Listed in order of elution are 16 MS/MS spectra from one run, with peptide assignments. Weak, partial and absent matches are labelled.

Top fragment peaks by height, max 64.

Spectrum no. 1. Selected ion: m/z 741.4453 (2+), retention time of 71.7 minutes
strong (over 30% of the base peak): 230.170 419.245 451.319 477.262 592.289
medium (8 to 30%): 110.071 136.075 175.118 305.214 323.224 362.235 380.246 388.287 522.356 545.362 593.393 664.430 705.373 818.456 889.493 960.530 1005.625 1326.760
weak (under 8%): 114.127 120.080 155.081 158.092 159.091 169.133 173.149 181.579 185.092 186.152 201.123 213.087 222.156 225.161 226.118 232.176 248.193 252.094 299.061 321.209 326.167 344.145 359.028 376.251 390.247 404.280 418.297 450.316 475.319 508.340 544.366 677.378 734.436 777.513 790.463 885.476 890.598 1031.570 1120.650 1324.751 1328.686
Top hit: (+304.21)-GN(+0.98)DIIAAAK(+304.21) (99%)
Identified fragments:
305.214 tag ion
344.145 internal-N(+0.98)DI
362.235 b1
451.319 y1
477.262 b2
522.356 y2
592.289 b3
593.393 y3
664.430 y4
677.378 a4
705.373 b4
777.513 y5
790.463 a5
818.456 b5
889.493 b6
890.598 y6
960.530 b7
1005.625 y7
1031.570 b8
1120.650 y8

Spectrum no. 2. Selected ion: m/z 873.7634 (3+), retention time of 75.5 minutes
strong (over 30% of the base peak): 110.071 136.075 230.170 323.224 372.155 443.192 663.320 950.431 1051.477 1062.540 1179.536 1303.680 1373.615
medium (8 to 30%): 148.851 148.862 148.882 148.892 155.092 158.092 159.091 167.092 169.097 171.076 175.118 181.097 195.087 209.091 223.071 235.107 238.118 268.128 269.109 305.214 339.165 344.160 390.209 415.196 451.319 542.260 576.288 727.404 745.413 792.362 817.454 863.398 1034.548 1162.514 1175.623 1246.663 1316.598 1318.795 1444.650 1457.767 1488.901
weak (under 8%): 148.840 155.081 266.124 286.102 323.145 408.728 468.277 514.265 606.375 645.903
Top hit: (+304.21)-Q(-17.03)PYAVSELAGHQTSAESWGTGR (65%); other (35%)
Identified fragments:
110.071 imm. H
136.075 imm. Y
158.092 y1-NH3
159.091 imm. W
167.092 internal-GH-CO
175.118 y1
195.087 internal-GH
235.107 internal-YA
266.124 internal-HQ
305.214 tag ion
323.145 internal-GHQ
390.209 y4
576.288 y5
663.320 y6
792.362 y7
863.398 y8
950.431 y9
1034.548 a7
1051.477 y10
1062.540 b7
1162.514 y11-NH3
1175.623 b8
1179.536 y11
1246.663 b9
1303.680 b10
1316.598 y12
1373.615 y13
1444.650 y14

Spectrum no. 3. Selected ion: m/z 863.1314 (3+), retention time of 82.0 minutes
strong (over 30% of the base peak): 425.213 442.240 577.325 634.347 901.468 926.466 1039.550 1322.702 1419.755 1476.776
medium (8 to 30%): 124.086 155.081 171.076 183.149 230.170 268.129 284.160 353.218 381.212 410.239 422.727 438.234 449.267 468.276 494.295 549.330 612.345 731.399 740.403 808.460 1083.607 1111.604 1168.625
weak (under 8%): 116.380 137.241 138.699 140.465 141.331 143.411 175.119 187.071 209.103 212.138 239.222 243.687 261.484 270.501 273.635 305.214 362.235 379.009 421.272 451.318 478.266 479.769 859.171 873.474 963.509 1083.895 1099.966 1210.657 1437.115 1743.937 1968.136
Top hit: (+304.21)-GSQGPP(+15.99)GPIGPP(+15.99)GLIGEQGIP(+15.99)GPR (70%); other (30%)
Identified fragments:
155.081 internal-GP
171.076 internal-P(+15.99)G
175.119 y1
187.071 internal-GE
268.129 internal-GPP(+15.99)
284.160 internal-P(+15.99)GL
305.214 tag ion
362.235 b1
381.212 internal-P(+15.99)GPI
421.272 a2
425.213 y4-NH3
438.234 internal-P(+15.99)GPIG
442.240 y4
449.267 b2
478.266 internal-PP(+15.99)GPI
494.295 internal-PP(+15.99)GLI
549.330 a3
577.325 b3
612.345 y6
634.347 b4
731.399 b5
740.403 y7
873.474 a7
901.468 b7
926.466 y9
1039.550 y10
1083.607 a9
1111.604 b9
1168.625 b10
1322.702 y13
1419.755 y14
1476.776 y15
1743.937 y18

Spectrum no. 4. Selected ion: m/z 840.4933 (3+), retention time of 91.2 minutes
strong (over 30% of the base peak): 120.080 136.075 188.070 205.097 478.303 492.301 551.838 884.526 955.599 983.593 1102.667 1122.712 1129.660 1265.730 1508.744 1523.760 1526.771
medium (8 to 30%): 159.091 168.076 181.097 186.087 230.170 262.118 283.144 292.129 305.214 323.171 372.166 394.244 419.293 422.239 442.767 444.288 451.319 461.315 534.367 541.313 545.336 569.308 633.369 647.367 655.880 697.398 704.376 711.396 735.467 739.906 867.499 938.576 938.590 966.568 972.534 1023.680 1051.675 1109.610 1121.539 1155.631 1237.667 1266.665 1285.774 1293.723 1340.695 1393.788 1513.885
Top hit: (+304.21)-K(+304.21)NSIAYLDEAAGNLK(+304.21) (65%); other (35%)
Identified fragments:
136.075 imm. Y
305.214 tag ion
451.319 y1
735.467 y4
938.590 b3
1023.680 a4
1051.675 b4
1122.712 b5
1285.774 b6
1513.885 b8

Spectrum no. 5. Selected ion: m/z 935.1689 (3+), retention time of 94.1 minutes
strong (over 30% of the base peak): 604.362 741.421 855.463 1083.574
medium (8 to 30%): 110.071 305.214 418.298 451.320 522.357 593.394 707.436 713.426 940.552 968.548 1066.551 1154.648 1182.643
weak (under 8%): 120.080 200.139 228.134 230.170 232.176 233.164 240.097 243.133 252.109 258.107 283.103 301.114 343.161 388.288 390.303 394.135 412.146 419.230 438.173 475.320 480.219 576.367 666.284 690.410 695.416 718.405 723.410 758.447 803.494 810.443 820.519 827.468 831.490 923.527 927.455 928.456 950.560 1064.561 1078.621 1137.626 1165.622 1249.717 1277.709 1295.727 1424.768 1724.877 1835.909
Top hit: (+304.21)-LGEHNIN(-17.03)VLEGNEQFVNSAK(+304.21) (20%); (+304.21)-LGEHNINVLEGN(-17.03)EQFVNSAK(+304.21) (5%); (+304.21)-LGEHNINVLEGNEQFVN(-17.03)SAK(+304.21) (5%); (+304.21)-LGEHNINVLEGNEQ(-17.03)FVNSAK(+304.21) (5%); other (65%)
Identified fragments (best match):
110.071 imm. H
120.080 imm. F
200.139 internal-NI-CO
228.134 internal-NI
240.097 internal-EQ-H2O
243.133 internal-LE
252.109 internal-HN
258.107 internal-EQ
283.103 internal-EGN-H2O
301.114 internal-EGN
305.214 tag ion
390.303 a1
418.298 b1
419.230 b5-H2O++
438.173 internal-GEHN
451.320 y1
475.320 b2
522.357 y2
576.367 a3
604.362 b3
713.426 a4
723.410 b4-H2O
741.421 b4
827.468 a5
855.463 b5
940.552 a6
968.548 b6
1249.717 a9
1277.709 b9

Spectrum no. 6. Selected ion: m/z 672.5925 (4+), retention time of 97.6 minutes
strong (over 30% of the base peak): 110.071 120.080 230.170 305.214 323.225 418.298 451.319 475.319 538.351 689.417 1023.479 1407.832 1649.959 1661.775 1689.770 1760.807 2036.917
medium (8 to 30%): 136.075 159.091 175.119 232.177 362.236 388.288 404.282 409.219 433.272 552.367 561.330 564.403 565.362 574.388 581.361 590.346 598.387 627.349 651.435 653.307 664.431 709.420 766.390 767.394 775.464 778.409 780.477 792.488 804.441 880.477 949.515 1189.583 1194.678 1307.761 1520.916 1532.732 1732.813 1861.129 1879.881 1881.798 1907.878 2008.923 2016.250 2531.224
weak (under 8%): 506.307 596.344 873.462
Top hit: (+304.21)-GIVDQSQQAYQEAFEISK(+304.21) + a calcium ion in place of two protons (+37.947 Da) (site open) (90%)
Identified fragments:
120.080 imm. F
136.075 imm. Y
305.214 tag ion
362.236 b1
451.319 y1
475.319 b2
538.351 y2
574.388 b3
651.435 y3
689.417 b4
780.477 y4
1661.775 a12
1689.770 b12
1732.813 a13
1760.807 b13
1879.881 a14
1907.878 b14
2008.923 a15
2036.917 b15

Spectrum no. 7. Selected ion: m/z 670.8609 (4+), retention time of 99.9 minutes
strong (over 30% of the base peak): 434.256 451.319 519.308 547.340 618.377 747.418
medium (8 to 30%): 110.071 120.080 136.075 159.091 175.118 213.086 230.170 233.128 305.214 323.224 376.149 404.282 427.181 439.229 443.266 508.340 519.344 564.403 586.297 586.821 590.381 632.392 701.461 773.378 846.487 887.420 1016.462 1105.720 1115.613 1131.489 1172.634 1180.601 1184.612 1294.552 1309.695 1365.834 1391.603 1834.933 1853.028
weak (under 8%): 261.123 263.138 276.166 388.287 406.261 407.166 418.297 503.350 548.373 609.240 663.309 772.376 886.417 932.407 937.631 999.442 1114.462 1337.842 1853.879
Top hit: (+304.21)-VDIDVPDVDVHGP(+15.99)DWHLK(+304.21) (35%); (+304.21)-VDIDVPDVDVHGPDW(+15.99)HLK(+304.21) (35%); other (30%)
Identified fragments (best match):
110.071 imm. H
159.091 imm. W
305.214 tag ion
404.282 b1
427.181 internal-DVPD
451.319 y1
519.308 b2
564.403 y2
586.821 y7++
632.392 b3
663.309 internal-PDVDVH
701.461 y3
747.418 b4
846.487 b5
1115.613 y6
1172.634 y7
1309.695 y8
1834.933 y13

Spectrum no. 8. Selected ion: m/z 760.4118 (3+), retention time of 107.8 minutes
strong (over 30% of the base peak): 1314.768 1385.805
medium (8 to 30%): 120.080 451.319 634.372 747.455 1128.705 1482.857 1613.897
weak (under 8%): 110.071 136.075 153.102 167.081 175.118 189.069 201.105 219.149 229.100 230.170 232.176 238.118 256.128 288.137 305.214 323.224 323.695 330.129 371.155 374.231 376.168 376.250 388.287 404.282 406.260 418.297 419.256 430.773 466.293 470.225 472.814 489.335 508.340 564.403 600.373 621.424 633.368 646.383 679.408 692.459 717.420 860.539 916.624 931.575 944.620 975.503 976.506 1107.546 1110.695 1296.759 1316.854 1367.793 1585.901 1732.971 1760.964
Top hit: (+304.21)-RVIISAPSADAPMFVMGVN (85%); other (15%)
Identified fragments:
120.080 imm. F
189.069 internal-MG
201.105 internal-PM-CO
229.100 internal-PM
238.118 internal-SAP-H2O
256.128 internal-SAP
288.137 internal-VMG
305.214 tag ion
371.155 internal-PSAD
376.168 internal-PMF
472.814 b6++
600.373 b9++
916.624 a6
944.620 b6
1110.695 b8-H2O
1128.705 b8
1296.759 b10-H2O
1314.768 b10
1367.793 b11-H2O
1385.805 b11
1482.857 b12
1585.901 a13
1613.897 b13
1732.971 a14
1760.964 b14

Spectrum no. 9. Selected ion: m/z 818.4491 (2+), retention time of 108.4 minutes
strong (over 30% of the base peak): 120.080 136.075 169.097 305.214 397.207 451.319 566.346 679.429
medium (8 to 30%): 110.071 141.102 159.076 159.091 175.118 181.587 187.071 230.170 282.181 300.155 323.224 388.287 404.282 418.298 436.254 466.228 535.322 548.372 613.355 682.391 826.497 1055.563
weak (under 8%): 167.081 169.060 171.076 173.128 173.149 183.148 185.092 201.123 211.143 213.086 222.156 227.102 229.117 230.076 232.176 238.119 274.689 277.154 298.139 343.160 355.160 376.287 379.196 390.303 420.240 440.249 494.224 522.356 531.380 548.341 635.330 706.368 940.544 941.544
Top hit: EGIPALDNFLDK(+304.21) (99%)
Identified fragments:
120.080 imm. F
159.076 a2
169.060 b2-H2O
187.071 b2
282.181 internal-IPA
300.155 b3
305.214 tag ion
343.160 internal-LDN
379.196 b4-H2O
397.207 b4
451.319 y1
566.346 y2
679.429 y3
826.497 y4
940.544 y5
1055.563 y6

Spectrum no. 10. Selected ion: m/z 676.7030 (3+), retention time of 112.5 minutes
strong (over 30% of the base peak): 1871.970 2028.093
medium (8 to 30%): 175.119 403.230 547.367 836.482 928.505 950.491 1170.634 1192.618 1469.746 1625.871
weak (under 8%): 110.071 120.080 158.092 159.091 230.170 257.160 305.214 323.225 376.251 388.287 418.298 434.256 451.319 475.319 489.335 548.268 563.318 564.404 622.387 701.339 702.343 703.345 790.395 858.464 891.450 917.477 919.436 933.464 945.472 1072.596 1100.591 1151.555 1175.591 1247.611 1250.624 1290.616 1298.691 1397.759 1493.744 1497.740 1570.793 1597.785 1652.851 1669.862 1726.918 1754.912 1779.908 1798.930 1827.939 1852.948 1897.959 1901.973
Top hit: (+304.21)-AVFVDLEPTVIDEVR with a sodium ion in place of a proton (+21.982 Da); the site is not settled (90%)
Identified fragments:
120.080 imm. F
158.092 y1-NH3
175.119 y1
257.160 y2-NH3
305.214 tag ion
376.251 b1
403.230 y3
475.319 b2
622.387 b3
858.464 b5
928.505 y8
1072.596 a7
1100.591 b7
1170.634 y10
1290.616 y11-NH3
1298.691 b9
1397.759 b10
1625.871 b12
1652.851 y14
1726.918 a13
1754.912 b13
2028.093 p

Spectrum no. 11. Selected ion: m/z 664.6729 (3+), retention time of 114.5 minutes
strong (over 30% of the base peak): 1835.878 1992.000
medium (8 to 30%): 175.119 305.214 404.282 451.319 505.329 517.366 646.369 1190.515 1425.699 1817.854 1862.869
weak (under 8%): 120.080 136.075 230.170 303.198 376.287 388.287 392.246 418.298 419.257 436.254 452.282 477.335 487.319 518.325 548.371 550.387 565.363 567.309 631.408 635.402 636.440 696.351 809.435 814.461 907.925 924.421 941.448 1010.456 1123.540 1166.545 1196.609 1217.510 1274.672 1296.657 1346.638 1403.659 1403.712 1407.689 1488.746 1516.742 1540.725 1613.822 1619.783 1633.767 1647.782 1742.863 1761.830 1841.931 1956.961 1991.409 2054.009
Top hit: (+304.21)-FDEILEASDGIMVAR, carrying a sodium ion in place of a proton (+21.982 Da) at an undetermined site (90%)
Identified fragments:
120.080 imm. F
175.119 y1
305.214 tag ion
452.282 b1
567.309 b2
646.369 y6
696.351 b3
809.435 b4
1166.545 y11-NH3
1296.657 y12
1346.638 b9
1403.659 b10
1407.689 y13-H2O
1425.699 y13
1488.746 a11
1516.742 b11
1540.725 y14
1619.783 a12
1647.782 b12
1992.000 p

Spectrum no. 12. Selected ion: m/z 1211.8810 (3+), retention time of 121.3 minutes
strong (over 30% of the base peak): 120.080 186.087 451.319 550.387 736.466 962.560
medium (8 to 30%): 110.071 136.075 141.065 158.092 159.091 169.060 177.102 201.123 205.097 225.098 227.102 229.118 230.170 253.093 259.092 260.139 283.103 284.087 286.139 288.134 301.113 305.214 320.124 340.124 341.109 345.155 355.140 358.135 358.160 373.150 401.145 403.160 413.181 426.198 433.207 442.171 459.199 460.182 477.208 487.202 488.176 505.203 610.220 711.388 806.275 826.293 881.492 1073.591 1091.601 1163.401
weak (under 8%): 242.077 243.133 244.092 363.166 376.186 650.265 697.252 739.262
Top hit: NADGFIDLEEYIGDMYSHDGNADEPEWVK(+304.21) (90%)
Identified fragments:
110.071 imm. H
120.080 imm. F
136.075 imm. Y
158.092 a2
159.091 imm. W
169.060 b2-NH3
177.102 internal-GF-CO
186.087 b2
201.123 internal-ID-CO
205.097 internal-GF
225.098 internal-SH
227.102 internal-EP
229.118 internal-ID
243.133 internal-LE
244.092 internal-ADG
253.093 internal-HD
259.092 internal-EE
283.103 b3-H2O
284.087 b3-NH3
286.139 internal-IGD
301.113 b3
305.214 tag ion
320.124 internal-DGF
340.124 b4-H2O
341.109 b4-NH3
358.135 b4
358.160 internal-DLE
376.186 internal-FID
413.181 internal-PEW
433.207 internal-DGFI
451.319 y1
477.208 a5
487.202 internal-DLEE
488.176 b5-NH3
505.203 b5
550.387 y2
736.466 y3
962.560 y5
1073.591 y6-H2O
1091.601 y6

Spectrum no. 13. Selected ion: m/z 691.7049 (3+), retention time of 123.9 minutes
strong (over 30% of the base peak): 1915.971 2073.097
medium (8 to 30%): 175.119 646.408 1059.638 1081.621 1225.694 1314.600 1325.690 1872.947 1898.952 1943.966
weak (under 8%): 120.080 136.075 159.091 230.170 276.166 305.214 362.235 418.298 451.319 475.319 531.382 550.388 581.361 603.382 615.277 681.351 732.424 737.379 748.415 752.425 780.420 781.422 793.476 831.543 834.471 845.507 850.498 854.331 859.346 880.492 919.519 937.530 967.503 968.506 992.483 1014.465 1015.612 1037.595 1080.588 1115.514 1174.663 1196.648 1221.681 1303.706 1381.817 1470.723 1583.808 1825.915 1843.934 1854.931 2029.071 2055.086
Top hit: (+304.21)-GLGTDEDTLIEILTTR with a sodium ion in place of a proton (+21.982 Da); the site is not settled (90%)
Identified fragments:
175.119 y1
276.166 y2
305.214 tag ion
362.235 b1
475.319 b2
603.382 y5
732.424 y6
748.415 b5
845.507 y7
1014.465 b7
1059.638 y9
1115.514 b8
1196.648 y10
1325.690 y11
1470.723 b11
1583.808 b12
2073.097 p

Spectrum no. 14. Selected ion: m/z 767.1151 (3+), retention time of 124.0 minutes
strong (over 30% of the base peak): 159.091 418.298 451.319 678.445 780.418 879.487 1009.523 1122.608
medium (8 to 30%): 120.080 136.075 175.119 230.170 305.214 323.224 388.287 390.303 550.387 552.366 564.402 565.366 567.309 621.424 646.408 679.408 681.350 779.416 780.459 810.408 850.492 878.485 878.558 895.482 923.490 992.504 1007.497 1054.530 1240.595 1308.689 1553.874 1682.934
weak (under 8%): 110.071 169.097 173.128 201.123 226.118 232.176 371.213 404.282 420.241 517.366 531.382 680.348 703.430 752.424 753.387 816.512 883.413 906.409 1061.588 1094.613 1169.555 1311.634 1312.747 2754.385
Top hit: (+304.21)-IFNTN(+0.98)NLWISLGAVK(+304.21) (90%); (+304.21)-IFNTNN(+0.98)LWISLGAVK(+304.21) (5%)
Identified fragments (best match):
120.080 imm. F
159.091 imm. W
173.128 internal-IS-CO
201.123 internal-IS
305.214 tag ion
390.303 a1
418.298 b1
451.319 y1
550.387 y2
565.366 b2
621.424 y3
678.445 y4
679.408 b3
780.459 b4
878.558 y6
895.482 b5
992.504 b6-NH3
1009.523 b6
1094.613 a7
1122.608 b7
1308.689 b8

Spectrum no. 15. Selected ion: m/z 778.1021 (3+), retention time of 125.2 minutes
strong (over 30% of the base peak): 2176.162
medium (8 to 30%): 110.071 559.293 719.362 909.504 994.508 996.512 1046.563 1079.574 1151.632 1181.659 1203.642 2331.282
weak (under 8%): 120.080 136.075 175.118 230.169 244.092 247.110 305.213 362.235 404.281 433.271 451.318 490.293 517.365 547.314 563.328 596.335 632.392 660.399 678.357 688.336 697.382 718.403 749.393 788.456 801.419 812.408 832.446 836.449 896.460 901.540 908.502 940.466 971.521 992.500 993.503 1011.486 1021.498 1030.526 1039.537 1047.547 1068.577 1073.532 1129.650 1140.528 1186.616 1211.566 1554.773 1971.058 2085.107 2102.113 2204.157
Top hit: (+304.21)-GANIQLLDLPGIIEGAAQGR plus a sodium ion in place of a proton (+21.982 Da), site not determined (90%)
Identified fragments:
175.118 y1
305.213 tag ion
362.235 b1
433.271 b2
547.314 b3
559.293 y6
660.399 b4
688.336 y7
788.456 b5
801.419 y8
901.540 b6
971.521 y10
1068.577 y11
1151.632 b8
1181.659 y12
1971.058 y19

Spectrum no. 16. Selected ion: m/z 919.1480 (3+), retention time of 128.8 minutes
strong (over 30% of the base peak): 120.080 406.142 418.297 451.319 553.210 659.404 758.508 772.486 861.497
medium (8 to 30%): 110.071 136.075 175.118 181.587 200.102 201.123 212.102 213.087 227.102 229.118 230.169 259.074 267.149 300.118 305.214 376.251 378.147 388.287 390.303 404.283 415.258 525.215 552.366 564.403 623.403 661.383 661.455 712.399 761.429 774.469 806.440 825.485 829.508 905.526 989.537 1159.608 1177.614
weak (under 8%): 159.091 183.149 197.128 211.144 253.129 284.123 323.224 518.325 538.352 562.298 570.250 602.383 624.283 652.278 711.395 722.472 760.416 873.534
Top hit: (+304.21)-LPSGIGC(+57.02)STILSPEGSAQFAAQIF (90%)
Identified fragments:
120.080 imm. F
284.123 internal-PEG
305.214 tag ion
390.303 a1
418.297 b1
570.250 internal-PEGSAQ
602.383 b3
659.404 b4
772.486 b5
829.508 b6
989.537 b7
1159.608 b9-H2O
1177.614 b9

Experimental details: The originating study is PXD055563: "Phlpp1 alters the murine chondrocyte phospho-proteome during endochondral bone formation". The sample is from Mus musculus. Sample conditions: material: chondrocytes; extract: total protein (unenriched); fraction: 12. Protease: trypsin. Measured on Orbitrap Fusion Lumos.